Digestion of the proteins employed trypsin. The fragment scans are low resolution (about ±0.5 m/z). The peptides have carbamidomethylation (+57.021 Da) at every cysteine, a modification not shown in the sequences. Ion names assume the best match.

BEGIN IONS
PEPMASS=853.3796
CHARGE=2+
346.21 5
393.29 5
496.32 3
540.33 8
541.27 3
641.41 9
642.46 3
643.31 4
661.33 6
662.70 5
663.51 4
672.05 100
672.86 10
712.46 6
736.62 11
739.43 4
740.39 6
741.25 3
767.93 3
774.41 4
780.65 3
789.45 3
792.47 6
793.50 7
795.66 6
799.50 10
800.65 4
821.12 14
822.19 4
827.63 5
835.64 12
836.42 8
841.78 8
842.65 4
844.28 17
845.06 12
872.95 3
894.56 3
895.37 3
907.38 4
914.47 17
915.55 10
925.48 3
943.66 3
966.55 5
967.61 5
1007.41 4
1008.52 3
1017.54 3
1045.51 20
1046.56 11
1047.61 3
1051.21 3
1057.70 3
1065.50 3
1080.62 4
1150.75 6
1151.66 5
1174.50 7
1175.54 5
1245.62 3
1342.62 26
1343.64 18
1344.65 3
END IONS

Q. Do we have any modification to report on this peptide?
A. Modifications to report: none.

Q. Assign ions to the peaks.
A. 346.21 b3-H2O, 393.29 y3, 540.33 y4, 541.27 y4+i, 641.41 y5, 642.46 y5+i, 643.31 b6-H2O, 661.33 b6, 672.05 y12^2, 712.46 y6, 736.62 y13^2, 774.41 b7-H2O, 792.47 b7, 799.50 y7, 800.65 y7+i, 844.28 p-H2O^2, 907.38 b8, 914.47 y8, 915.55 y8+i, 1045.51 y9, 1046.56 y9+i, 1065.50 b10, 1174.50 y10, 1175.54 y10+i, 1245.62 y11, 1342.62 y12, 1343.64 y12+i

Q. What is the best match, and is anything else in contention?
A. FSEPAEMDSATFFAR
Confidence: 0.99